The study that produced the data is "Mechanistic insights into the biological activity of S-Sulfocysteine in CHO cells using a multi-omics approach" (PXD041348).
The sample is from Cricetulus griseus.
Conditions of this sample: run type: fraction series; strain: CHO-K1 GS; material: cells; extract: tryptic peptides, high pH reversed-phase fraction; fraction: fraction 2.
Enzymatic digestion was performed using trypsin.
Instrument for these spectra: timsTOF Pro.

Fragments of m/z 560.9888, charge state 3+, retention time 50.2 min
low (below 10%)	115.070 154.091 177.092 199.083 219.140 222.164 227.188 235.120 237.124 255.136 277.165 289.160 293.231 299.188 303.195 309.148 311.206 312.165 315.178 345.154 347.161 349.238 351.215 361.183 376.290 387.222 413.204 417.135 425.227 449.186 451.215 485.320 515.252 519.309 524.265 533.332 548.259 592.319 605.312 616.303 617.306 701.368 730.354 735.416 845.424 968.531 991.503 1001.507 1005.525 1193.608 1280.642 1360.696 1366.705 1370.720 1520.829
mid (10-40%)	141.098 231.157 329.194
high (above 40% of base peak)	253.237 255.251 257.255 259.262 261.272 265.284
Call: [TMTpro]-VDK[TMTpro]NTADGPR
Conf.: 0.90
Modifications: a TMTpro tag on the N-terminus and a TMTpro tag on K3; Elemental formula: C59[13C]14H123N17[15N]4O23; Monoisotopic mass: 1679.9452 Da; Error: -0.4 ppm; Explained intensity: 6%; Bond coverage: 5 of 9; Organism: Cricetulus griseus
Peak assignments: y3-NH3 at 312.165, y3 at 329.194, a1 at 376.290, y5 at 515.252, b2 at 519.309, b4 2+ at 533.332, y6 at 616.303, y7 at 730.354